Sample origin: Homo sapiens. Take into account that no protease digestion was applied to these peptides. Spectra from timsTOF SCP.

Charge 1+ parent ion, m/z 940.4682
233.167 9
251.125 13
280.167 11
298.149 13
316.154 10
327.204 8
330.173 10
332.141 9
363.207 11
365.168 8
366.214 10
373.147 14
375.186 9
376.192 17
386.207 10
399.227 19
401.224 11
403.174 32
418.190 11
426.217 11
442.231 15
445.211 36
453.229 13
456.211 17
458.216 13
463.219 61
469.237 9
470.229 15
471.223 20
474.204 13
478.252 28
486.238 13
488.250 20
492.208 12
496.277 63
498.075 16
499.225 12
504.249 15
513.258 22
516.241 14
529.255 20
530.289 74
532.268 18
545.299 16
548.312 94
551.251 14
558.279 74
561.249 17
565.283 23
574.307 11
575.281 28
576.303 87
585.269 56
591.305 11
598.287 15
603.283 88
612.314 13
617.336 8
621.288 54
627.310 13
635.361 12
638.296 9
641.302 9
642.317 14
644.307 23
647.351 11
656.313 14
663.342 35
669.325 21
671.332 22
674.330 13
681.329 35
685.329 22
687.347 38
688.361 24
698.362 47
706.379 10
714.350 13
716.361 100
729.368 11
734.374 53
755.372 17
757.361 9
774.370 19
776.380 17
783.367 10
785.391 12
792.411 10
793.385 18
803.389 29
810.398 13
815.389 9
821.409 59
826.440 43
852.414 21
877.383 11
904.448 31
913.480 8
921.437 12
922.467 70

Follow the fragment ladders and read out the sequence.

Since the precursor at m/z 940.4682 has charge 1+, its neutral mass is 939.461 Da.

The y series is read from the C-terminus and starts from water plus a proton (19.018):
y(n) 365.168: +346.150 = a gap, not read here
y(n) 478.252: +113.084 = L/I
y(n) 565.283: +87.031 = S
y(n) 793.385: +228.102 = a gap that fits D + L/I, or E + V, or M + P, or N + N (order open)
Between the last y ion and the whole peptide (MH+): 147.08 = F

b ladder, starting at 1.007 for a proton, read from the N-terminus:
b(n) 376.192: +375.185 = a gap, not read here
b(n) 463.219: +87.027 = S
b(n) 576.303: +113.084 = L/I
b(n) 663.342: +87.039 = S
b(n) 734.374: +71.032 = A
b(n) 821.409: +87.035 = S
MH+ less water exceeds the last b ion by 101.05, corresponding to T

So far the sequence reads F{228.102}SLSAST, with masses in place of the unread parts. Any L could be I.

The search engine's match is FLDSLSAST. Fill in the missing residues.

Gap 228.102 -> LD (228.111)
Calculated mass 939.455 Da; observed 939.461 Da.

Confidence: 0.99
Matched peaks:
m/z 233.167: a2+
m/z 316.154: int. LDS
m/z 365.168: y4+
m/z 376.192: b3+
m/z 445.211: b4-H2O+
m/z 463.219: b4+
m/z 478.252: y5+
m/z 548.312: a5+
m/z 565.283: y6+
m/z 576.303: b5+
m/z 663.342: b6+
m/z 706.379: a7+
m/z 716.361: b7-H2O+
m/z 734.374: b7+
m/z 793.385: y8+
m/z 803.389: b8-H2O+
m/z 821.409: b8+
m/z 922.467: prec-H2O+